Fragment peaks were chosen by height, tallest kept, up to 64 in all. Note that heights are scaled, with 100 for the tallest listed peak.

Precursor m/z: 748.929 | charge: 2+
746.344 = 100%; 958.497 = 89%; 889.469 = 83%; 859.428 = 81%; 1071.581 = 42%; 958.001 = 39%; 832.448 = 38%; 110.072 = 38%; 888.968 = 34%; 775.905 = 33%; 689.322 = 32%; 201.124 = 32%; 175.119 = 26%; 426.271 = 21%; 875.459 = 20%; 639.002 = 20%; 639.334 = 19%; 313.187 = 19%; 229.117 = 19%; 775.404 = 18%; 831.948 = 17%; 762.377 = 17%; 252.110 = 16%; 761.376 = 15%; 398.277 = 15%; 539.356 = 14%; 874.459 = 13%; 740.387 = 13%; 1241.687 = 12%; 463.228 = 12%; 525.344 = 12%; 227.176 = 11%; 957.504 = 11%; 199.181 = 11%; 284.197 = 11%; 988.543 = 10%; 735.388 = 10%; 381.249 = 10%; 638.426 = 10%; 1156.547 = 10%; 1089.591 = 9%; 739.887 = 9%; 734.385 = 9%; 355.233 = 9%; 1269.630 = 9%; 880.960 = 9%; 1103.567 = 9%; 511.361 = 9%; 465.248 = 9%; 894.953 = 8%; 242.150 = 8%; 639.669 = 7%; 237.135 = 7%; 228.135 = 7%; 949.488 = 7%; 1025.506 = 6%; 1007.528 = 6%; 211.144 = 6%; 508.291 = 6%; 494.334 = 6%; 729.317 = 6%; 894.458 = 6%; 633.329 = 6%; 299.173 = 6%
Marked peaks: 175.12: y1 +R, 463.23: y5, 689.32: y7 +PE, 746.34: y8 +G, 859.43: y9 +L, 958.50: y10 +V, 1071.58: y11 +L, 1241.69: y13 +GL, 313.19: b4, 426.27: b5 +L, 539.36: b6 +L, 638.43: b7 +V, 729.32: y8-NH3, 398.28: a5, 511.36: a6, 242.15: internal-ALG, 284.20: internal-LGL, 355.23: internal-ALGL
Peptide call: AALGLLVLGPEGSSGR
Match confidence: likely
Also possible: AALGILVLGPEGSSGR (long shot)
Mass alone cannot separate the I and L versions.

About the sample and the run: The sample is from Moorella thermoacetica ATCC 39073. Sample details: strain: ATCC 39073. The enzyme used for digestion was trypsin. The spectra come from Orbitrap Fusion Lumos, and fragmentation was by HCD.